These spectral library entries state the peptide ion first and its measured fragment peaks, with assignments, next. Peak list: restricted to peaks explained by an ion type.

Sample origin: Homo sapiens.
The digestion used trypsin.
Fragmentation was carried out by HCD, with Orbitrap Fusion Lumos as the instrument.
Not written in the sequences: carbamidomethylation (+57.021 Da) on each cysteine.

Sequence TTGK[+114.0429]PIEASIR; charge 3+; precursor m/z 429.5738
175.119,50 [y1];
288.201,36 [y2];
300.163,26 [b5 2+];
446.272,81 [y4];
557.303,29 [y5-H2O];
575.316,100 [y5];
688.399,24 [y6];
785.452,84 [y7]
Conf.: near certain

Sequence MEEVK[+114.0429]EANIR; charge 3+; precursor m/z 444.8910
175.118,21 [y1];
233.095,40 [a2];
261.090,37 [b2];
288.202,14 [y2];
390.134,26 [b3];
402.246,32 [y3];
422.736,18 [y6 2+];
472.275,31 [y7 2+];
473.283,82 [y4];
489.202,8 [b4];
584.312,13 [y5-H2O];
602.326,100 [y5];
844.461,25 [y6]
Conf.: near certain

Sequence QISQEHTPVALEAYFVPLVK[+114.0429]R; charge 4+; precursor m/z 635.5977
175.119,4 [y1];
242.149,5 [b2];
363.735,29 [y5 2+];
516.326,10 [y3];
537.271,9 [b10-H2O 2+];
546.282,7 [b10 2+];
594.308,5 [b11-NH3 2+];
629.410,9 [y4];
658.330,6 [b12-H2O 2+];
667.344,17 [b12 2+];
693.855,17 [b13-H2O 2+];
694.355,17 [b13-NH3 2+];
702.862,18 [b13 2+];
726.463,100 [y5];
825.537,8 [y6];
972.606,7 [y7];
1074.521,8 [b10-NH3];
1091.551,7 [b10]
Conf.: near certain

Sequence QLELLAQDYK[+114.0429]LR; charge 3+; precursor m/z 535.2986
136.075,20 [imm Y];
157.133,8 [int LA-CO];
175.118,19 [y1];
185.129,4 [int LA];
199.180,6 [int LL-CO];
200.102,13 [int AQ];
214.154,14 [a2];
215.138,11 [int LE-CO];
224.138,5 [b2-H2O];
225.123,16 [b2-NH3];
227.174,7 [int LL];
242.149,9 [b2];
243.134,10 [int LE];
244.092,7 [int QD];
288.202,29 [y2];
313.186,4 [int LAQ];
315.129,10 [int AQD];
338.208,6 [int LEL-H2O];
347.208,5 [y4 2+];
353.180,13 [b3-H2O];
354.166,26 [b3-NH3];
356.219,7 [int LEL];
371.193,10 [b3];
459.743,18 [y6-H2O 2+];
460.238,20 [y6-NH3 2+];
466.264,30 [b4-H2O];
467.253,20 [b4-NH3];
468.748,4 [y6 2+];
484.277,14 [b4];
504.267,15 [y7 2+];
521.234,4 [int DYK[+114.0429]];
530.340,39 [y3];
560.812,6 [y8 2+];
579.351,34 [b5-H2O];
597.362,8 [b5];
650.384,12 [b6-H2O];
693.404,48 [y4];
808.428,100 [y5];
893.476,7 [b8-H2O];
894.468,4 [b8-NH3];
919.460,16 [y6-NH3];
936.487,35 [y6];
990.497,10 [y7-NH3];
1007.525,34 [y7];
1120.607,7 [y8]
Conf.: near certain

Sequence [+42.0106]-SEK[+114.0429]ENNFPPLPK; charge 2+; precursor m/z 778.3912
226.154,11 [y2-H2O];
244.165,97 [y2];
308.197,13 [int PPL];
372.187,14 [int EK[+114.0429]];
454.304,19 [y4];
483.223,6 [b3-H2O];
551.356,100 [y5];
630.266,8 [b4];
698.428,7 [y6];
926.509,27 [y8];
977.429,7 [a7];
988.416,16 [b7-NH3];
1005.421,18 [b7];
1055.552,44 [y9];
1297.697,8 [y10];
1312.604,16 [b10]
Conf.: near certain